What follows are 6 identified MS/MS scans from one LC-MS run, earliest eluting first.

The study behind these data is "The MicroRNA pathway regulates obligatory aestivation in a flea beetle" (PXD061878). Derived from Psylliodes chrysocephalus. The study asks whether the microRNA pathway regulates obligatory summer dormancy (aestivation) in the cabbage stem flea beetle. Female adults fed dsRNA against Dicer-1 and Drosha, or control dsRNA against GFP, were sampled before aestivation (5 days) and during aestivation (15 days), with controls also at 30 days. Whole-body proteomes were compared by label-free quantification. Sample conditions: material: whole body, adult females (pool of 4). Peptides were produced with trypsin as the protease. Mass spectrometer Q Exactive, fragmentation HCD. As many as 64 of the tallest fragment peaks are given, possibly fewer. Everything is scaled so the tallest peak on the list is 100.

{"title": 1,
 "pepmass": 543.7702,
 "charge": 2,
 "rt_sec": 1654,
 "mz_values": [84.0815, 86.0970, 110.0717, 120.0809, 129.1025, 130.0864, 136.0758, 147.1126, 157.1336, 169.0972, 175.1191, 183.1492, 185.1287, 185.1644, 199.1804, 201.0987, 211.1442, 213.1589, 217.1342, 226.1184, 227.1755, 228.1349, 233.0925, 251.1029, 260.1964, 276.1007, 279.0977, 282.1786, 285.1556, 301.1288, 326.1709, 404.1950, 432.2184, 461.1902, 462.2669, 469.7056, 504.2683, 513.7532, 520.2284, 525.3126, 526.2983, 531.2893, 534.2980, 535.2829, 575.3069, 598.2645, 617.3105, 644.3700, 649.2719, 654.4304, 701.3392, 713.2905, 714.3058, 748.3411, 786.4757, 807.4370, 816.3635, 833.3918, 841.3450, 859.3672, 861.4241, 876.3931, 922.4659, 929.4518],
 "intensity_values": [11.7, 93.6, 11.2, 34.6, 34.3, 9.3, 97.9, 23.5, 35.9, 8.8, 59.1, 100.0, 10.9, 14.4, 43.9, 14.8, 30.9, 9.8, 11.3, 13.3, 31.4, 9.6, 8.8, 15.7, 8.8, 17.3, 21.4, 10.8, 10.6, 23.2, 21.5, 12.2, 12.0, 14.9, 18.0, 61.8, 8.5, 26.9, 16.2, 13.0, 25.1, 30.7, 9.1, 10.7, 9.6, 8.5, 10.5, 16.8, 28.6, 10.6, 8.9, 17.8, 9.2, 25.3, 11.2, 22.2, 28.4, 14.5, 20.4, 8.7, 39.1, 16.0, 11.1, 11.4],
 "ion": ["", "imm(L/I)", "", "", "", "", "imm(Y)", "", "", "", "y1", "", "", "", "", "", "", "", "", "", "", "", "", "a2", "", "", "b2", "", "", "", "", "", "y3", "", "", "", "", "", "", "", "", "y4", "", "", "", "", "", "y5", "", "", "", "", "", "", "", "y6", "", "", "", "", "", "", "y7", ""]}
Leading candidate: YDYLVQER selected as M+1 - very strong, 99%
Modified residues: none
Formula: C49H72N12O16
Neutral mass: 1085.526 Da (M+1 peak)

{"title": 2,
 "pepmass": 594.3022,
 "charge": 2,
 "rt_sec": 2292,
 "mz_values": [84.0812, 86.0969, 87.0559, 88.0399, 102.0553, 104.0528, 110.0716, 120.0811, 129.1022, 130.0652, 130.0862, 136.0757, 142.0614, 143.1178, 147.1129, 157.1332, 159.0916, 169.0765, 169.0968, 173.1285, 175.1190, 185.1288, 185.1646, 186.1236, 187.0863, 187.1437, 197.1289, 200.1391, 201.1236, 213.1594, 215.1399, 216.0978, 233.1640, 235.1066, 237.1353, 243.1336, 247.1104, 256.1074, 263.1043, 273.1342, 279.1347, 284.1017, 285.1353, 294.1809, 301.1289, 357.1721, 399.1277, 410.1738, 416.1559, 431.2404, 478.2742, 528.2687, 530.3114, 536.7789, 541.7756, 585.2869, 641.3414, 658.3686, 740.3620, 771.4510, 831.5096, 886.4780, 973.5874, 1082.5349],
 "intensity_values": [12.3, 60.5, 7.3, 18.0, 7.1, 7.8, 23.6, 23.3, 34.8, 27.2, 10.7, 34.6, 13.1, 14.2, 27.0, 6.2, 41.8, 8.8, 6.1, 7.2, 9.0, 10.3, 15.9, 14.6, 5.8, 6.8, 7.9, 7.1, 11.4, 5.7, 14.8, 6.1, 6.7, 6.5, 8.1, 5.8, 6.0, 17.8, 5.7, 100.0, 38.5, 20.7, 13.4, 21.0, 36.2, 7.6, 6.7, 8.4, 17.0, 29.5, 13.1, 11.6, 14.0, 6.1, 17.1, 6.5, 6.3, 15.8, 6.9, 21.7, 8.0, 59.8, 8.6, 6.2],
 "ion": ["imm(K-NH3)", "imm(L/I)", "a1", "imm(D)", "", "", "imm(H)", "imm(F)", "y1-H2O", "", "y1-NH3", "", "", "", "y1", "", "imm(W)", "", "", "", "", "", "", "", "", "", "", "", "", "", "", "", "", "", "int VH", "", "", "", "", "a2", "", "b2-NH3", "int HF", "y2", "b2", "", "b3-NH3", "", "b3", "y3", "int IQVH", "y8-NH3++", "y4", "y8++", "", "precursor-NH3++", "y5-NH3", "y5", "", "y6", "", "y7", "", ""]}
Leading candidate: NWDIQVHFK selected as M+1 - very strong, 99%
Modified residues: none
Formula: C56H79N15O14
Neutral mass: 1186.590 Da (M+1 peak)

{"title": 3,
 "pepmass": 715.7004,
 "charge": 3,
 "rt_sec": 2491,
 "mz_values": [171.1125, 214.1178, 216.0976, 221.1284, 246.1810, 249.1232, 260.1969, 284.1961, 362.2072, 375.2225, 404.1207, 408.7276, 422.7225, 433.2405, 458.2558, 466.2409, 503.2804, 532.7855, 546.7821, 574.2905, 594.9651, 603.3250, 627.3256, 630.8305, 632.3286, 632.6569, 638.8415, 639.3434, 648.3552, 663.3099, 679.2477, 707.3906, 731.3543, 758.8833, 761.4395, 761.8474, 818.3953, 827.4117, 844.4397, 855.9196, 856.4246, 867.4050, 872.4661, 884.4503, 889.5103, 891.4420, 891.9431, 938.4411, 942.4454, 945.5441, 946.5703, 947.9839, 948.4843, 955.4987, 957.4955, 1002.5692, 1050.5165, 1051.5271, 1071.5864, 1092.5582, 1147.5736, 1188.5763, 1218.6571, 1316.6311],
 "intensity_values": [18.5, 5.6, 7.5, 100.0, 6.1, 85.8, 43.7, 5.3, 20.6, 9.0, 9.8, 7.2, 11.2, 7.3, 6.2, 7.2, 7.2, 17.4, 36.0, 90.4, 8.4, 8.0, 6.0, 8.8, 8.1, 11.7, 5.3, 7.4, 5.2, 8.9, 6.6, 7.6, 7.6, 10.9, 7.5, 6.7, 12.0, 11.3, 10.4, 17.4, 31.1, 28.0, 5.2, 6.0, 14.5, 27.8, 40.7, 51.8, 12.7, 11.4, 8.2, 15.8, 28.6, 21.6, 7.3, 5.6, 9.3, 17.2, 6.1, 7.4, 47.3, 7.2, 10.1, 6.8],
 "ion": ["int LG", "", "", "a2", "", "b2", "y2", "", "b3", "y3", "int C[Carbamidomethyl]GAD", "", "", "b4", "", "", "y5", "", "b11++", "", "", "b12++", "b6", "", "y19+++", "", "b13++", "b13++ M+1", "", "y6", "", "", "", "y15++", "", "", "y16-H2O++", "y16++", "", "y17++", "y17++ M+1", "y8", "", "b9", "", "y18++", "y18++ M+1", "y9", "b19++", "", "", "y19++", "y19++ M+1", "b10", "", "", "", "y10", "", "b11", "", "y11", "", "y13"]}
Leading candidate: TFIAGHSLGAHIAGFC[Carbamidomethyl]GADLK selected as M+2 - very strong, 99%
Modified residues: carbamidomethylation on C16
Formula: C96H147N27O27S
Neutral mass: 2144.079 Da (M+2 peak)

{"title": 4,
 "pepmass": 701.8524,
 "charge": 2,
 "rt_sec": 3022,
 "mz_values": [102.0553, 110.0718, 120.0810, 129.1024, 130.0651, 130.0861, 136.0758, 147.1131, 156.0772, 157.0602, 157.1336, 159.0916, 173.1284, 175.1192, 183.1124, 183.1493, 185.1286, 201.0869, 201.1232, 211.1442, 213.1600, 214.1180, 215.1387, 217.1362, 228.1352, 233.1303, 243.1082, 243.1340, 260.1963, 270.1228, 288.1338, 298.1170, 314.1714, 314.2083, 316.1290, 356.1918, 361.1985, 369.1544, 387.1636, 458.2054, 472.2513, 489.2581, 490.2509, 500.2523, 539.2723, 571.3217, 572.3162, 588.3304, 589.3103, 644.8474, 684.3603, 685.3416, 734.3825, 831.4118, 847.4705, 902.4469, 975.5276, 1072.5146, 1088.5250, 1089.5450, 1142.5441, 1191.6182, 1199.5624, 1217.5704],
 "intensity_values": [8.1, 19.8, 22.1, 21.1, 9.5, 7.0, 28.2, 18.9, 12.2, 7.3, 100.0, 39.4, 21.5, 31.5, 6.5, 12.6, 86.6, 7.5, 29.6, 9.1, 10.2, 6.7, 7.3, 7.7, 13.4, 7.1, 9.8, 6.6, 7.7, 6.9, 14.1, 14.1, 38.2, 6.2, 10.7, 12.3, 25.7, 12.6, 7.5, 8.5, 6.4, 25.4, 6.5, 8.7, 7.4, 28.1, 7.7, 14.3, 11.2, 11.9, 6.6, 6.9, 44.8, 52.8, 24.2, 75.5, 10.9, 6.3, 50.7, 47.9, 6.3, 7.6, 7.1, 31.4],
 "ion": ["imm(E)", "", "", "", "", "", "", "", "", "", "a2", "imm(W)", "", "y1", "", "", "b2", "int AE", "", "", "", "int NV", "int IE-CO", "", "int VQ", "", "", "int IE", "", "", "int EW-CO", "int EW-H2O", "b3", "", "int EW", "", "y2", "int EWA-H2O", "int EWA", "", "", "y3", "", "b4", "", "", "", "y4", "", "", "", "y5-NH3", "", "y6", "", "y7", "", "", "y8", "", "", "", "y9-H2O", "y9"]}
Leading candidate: AIEWAENVQWR selected as M+1 - very strong, 99%
Modified residues: none
Formula: C64H92N18O18
Neutral mass: 1401.690 Da (M+1 peak)

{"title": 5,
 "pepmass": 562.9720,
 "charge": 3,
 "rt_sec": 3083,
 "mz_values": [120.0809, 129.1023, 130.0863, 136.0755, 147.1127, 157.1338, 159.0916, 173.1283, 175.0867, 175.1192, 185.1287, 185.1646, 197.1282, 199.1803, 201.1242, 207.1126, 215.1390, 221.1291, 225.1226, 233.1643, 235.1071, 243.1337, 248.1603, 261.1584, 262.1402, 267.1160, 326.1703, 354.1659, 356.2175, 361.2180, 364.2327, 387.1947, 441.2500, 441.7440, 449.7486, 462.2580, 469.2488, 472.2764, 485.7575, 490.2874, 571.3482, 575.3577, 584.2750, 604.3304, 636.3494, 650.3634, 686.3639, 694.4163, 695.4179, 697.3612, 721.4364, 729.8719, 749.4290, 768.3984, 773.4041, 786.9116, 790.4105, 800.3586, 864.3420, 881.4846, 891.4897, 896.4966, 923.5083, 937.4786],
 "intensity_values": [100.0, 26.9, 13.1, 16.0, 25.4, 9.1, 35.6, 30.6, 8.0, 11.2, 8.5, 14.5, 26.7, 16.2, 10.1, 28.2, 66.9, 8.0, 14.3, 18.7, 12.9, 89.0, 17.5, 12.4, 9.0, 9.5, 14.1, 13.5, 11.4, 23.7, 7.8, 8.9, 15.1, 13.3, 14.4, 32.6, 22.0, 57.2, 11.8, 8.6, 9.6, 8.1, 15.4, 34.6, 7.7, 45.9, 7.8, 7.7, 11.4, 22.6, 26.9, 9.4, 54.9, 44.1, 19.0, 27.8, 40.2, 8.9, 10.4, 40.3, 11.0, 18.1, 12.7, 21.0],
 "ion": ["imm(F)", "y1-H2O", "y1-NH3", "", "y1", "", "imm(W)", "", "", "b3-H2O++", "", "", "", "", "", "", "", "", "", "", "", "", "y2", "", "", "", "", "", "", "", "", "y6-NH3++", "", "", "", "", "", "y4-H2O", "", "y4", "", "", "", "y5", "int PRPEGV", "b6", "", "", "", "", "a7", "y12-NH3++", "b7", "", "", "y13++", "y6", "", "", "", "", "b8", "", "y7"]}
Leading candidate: LPRPEGVFWNELTK selected as M+1 - very strong, 99%
Modified residues: none
Formula: C79H120N20O21
Neutral mass: 1685.894 Da (M+1 peak)

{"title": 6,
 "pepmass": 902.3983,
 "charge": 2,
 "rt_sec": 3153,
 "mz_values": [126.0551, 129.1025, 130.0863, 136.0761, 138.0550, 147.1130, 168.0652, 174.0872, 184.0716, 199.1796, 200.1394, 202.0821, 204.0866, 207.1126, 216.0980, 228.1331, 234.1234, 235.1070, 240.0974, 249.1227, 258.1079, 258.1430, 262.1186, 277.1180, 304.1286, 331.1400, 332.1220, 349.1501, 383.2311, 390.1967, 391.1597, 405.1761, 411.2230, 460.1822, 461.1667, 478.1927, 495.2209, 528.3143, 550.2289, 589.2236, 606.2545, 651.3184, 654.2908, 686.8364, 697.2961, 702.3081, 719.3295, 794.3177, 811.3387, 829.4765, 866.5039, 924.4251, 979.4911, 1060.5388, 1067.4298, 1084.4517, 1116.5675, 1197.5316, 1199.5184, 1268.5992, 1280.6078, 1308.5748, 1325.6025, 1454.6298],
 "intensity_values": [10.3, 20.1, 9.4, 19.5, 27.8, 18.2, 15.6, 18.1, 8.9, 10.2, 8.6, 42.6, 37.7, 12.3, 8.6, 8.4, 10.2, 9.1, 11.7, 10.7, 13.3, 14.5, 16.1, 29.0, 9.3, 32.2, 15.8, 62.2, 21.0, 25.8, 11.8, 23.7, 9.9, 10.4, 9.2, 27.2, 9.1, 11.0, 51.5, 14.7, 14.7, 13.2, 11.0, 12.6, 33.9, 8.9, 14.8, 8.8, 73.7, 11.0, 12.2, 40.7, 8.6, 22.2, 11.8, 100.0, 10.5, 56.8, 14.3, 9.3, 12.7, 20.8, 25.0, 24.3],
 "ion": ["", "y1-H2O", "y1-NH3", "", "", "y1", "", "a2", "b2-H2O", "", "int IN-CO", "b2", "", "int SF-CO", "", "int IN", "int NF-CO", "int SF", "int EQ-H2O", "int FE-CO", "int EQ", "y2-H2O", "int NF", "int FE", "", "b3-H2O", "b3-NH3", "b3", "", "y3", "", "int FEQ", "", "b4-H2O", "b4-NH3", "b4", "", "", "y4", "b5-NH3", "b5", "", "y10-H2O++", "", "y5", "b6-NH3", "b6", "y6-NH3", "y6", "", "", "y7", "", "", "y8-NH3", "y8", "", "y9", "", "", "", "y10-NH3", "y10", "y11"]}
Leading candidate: NSFEQLC[Carbamidomethyl]INFC[Carbamidomethyl]NEK selected as M+1 - very strong, 99%
Modified residues: carbamidomethylation on C7 and carbamidomethylation on C11
Formula: C76H115N21O26S2
Neutral mass: 1802.782 Da (M+1 peak)